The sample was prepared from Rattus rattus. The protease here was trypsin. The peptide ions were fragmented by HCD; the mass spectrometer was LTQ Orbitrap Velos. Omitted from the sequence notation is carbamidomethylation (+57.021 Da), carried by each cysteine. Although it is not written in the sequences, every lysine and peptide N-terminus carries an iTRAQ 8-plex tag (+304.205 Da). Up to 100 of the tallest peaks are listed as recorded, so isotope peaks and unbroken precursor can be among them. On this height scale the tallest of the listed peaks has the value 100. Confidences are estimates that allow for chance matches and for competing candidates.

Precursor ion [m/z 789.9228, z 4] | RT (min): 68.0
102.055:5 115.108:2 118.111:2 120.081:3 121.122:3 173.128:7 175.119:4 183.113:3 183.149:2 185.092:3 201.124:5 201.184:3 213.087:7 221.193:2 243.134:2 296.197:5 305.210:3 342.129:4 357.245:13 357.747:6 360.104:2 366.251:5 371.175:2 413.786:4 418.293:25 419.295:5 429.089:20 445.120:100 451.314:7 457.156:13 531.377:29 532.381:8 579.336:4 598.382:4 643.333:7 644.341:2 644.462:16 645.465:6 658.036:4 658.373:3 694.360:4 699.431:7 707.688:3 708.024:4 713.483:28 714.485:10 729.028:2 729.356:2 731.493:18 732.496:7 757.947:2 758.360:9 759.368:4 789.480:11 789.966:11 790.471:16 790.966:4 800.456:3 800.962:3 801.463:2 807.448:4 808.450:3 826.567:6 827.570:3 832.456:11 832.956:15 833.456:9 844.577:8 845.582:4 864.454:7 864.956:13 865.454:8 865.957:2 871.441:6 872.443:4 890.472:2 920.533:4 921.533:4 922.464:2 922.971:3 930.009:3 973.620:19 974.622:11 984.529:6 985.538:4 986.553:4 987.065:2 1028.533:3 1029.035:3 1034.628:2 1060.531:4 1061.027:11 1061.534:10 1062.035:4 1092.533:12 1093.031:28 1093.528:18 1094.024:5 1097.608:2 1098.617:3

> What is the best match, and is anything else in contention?
LILSLEPDEDPLCM[Oxidation]LLLIDHM[Oxidation]ALR 0.99

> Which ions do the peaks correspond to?
imm(E) (102.055) | tag reporter (115.108) | tag reporter (118.111) | tag reporter (121.122) | y1 (175.119) | cleaved tag (305.210) | int(EPD) (342.129) | int(DED) (360.104) | y6-17^2 (371.175) | b1 (418.293) | b1 M+1 (419.295) | int(PDED) (457.156) | b2 (531.377) | b2 M+1 (532.381) | y5-64 (579.336) | y5 (643.333) | y5 M+1 (644.341) | b3 (644.462) | b3 M+1 (645.465) | y6-64 (694.360) | b4-18 (713.483) | b4-18 M+1 (714.485) | b4 (731.493) | b4 M+1 (732.496) | y6 (758.360) | y6 M+1 (759.368) | y7-64 (807.448) | y7-64 M+1 (808.450) | b5-18 (826.567) | b5-18 M+1 (827.570) | y14-64^2 (832.456) | y14-64^2 M+1 (832.956) | y14-64^2 M+2 (833.456) | b5 (844.577) | b5 M+1 (845.582) | y14^2 (864.454) | y14^2 M+1 (864.956) | y14^2 M+2 (865.454) | y14^2 M+3 (865.957) | y7 (871.441) | y7 M+1 (872.443) | y8-64 (920.533) | y8-64 M+1 (921.533) | b6 (973.620) | b6 M+1 (974.622) | y8 (984.529) | y8 M+1 (985.538) | y8 M+2 (986.553) | y18-64^2 (1060.531) | y18^2 (1092.533) | y18^2 M+1 (1093.031) | y18^2 M+2 (1093.528) | y18^2 M+3 (1094.024) | y9 (1097.608) | y9 M+1 (1098.617)

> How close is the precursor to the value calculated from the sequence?
The computed m/z is 789.9220; the error is therefore +1.1 ppm.

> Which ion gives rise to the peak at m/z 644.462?
You are looking at b3 at m/z 644.462, which corresponds to the first 3 residues (LIL), charge 1+.